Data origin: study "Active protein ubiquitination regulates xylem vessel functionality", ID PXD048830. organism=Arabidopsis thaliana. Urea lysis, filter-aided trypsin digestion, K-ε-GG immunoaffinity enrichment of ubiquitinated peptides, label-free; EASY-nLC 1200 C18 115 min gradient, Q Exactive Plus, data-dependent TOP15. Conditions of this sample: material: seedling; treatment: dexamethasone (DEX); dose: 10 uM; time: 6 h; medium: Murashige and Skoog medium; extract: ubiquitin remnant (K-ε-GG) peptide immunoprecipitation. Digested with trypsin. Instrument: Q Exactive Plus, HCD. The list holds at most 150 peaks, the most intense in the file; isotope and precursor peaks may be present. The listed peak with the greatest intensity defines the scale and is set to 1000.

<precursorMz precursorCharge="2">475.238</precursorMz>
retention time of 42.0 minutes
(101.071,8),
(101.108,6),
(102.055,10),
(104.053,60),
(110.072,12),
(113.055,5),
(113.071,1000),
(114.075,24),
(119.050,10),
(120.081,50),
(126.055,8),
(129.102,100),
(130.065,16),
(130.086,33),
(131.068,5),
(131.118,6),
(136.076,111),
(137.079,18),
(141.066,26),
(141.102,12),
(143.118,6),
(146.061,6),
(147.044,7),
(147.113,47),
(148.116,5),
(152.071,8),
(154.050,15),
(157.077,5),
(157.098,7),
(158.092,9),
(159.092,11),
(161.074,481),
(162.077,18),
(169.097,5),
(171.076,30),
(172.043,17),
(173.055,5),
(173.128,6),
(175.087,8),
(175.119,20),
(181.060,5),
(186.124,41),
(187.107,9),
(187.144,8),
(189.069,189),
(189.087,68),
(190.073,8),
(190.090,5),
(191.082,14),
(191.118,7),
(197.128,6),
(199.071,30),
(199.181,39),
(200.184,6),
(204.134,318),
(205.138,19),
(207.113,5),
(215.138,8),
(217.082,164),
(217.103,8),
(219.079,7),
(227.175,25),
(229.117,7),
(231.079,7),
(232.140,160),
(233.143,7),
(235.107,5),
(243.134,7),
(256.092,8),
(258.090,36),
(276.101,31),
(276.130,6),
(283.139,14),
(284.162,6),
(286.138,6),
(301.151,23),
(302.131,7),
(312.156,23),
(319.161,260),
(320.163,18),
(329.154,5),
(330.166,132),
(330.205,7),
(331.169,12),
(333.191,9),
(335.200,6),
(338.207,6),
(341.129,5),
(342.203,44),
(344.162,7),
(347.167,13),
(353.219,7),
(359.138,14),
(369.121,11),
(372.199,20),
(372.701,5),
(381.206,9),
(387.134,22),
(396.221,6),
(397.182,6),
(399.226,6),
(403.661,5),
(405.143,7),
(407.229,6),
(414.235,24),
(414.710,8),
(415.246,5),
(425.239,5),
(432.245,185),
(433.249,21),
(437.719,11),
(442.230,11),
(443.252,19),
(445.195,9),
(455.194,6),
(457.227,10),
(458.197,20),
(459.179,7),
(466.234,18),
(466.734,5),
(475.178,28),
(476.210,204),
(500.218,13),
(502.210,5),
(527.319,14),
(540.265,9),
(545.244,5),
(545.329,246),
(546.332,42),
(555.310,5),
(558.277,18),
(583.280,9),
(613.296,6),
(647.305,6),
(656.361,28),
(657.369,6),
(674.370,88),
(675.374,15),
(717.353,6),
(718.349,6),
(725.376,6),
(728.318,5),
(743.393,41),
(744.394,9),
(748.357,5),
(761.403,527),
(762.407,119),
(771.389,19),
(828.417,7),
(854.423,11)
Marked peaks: y_1 = 147.11 | y_2 = 204.13 | y_3 = 319.16 | y_4 = 432.25 | y_5 = 545.33 | y_6 = 674.37 | y_7 = 761.40 | y_7++ = 381.21 | b_2 = 189.07 | b_3 = 276.10 | b_4 = 405.14 | y_1-H2O = 129.10 | y_1-NH3 = 130.09 | y_2-H2O = 186.12 | y_2-NH3 = 187.11 | y_3-H2O = 301.15 | y_3-NH3 = 302.13 | y_4-H2O = 414.24 | y_5-H2O = 527.32 | y_6-H2O = 656.36 | y_7-H2O = 743.39 | y_7-H2O++ = 372.20 | y_8-H2O++ = 437.72 | b_3-H2O = 258.09 | b_4-H2O = 387.13 | b_5-H2O = 500.22 | b_6-H2O = 613.30 | a_2 = 161.07 | precursor-H2O++ = 466.23 | internal-DG = 173.06 | internal-SE-CO = 189.09 | internal-SE-H2O = 199.07 | internal-LL-CO = 199.18 | internal-EL-CO = 215.14 | internal-SE = 217.08 | internal-MS = 219.08 | internal-LL = 227.18 | internal-LD = 229.12 | internal-EL = 243.13 | internal-LDG = 286.14 | internal-SEL-H2O = 312.16 | internal-SEL = 330.17 | internal-LLD = 342.20 | internal-LLDG = 399.23 | internal-SELL = 443.25 | Imm-K = 101.11 | Imm-E = 102.06 | Imm-M = 104.05 | y_1 iso1 = 148.12 | a_2 iso1 = 162.08 | b_2 iso1 = 190.07 | internal-SE-CO iso1 = 190.09 | internal-LL-CO iso1 = 200.18 | y_2 iso1 = 205.14 | y_3 iso1 = 320.16 | internal-SEL iso1 = 331.17 | y_7-H2O++ iso1 = 372.70 | y_4 iso1 = 433.25 | precursor-H2O++ iso1 = 466.73 | y_5 iso1 = 546.33 | y_6-H2O iso1 = 657.37 | y_6 iso1 = 675.37 | y_7-H2O iso1 = 744.39 | y_7 iso1 = 762.41
Top hit: GMSELLDGK
Chance of being right: 0.99
Calculated mass: 948.4586 Da | Share of listed intensity explained: 62% | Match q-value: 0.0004 | Neutral mass: 948.461 Da | Order not shown by the fragments: G1-M2